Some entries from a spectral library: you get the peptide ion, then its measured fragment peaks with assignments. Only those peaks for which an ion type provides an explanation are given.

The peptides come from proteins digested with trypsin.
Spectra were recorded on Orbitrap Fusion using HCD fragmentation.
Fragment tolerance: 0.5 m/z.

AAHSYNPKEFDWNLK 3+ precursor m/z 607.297
129.1,"1000" y1-H2O
143.1,"370" b2
147.0,"495" y1
262.1,"549" b3-H2O
560.0,"691" y13+++
601.2,"267" prec-H2O+++
644.3,"241" b6
770.9,"463" y12++
822.4,"314" y6
951.4,"501" y7
ID confidence: confident, 99%

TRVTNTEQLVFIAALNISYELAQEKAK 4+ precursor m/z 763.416
129.1,"379" y1-H2O
136.1,"237" immonium Y
201.2,"217" y2-NH3
457.3,"190" y4-H2O
465.8,"393" b8++
522.5,"447" b9++
571.9,"315" b10++
673.4,"174" b6
674.4,"178" y6
754.0,"200" y13++
789.5,"383" y14++
802.4,"380" b7
825.1,"750" y15++
881.6,"439" y16++
930.5,"615" b8
931.4,"319" b8 13C
955.2,"1000" y17++
1004.5,"208" y18++
1015.6,"187" a9
1043.5,"560" b9
1044.5,"255" b9 13C
1079.6,"193" y9
1142.7,"269" b10
1166.6,"506" y10
1167.6,"297" y10 13C
1393.8,"231" y12
1394.7,"183" y12 13C
ID confidence: confident, 99%

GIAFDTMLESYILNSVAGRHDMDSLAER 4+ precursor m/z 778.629
120.2,"147" immonium F
136.1,"176" immonium Y
143.0,"1000" a2
171.1,"558" b2
242.1,"291" b3
679.3,"180" y12++
772.5,"235" y14++
792.9,"166" y21+++
829.5,"525" y15++
870.4,"153" y23+++
886.0,"513" y16++
942.5,"354" y17++
957.6,"161" y25+++
1024.1,"417" y18++
1067.6,"707" y19++
1132.1,"861" y20++
1188.7,"803" y21++
1254.1,"276" y22++
1362.3,"133" y24++
ID confidence: confident, 99%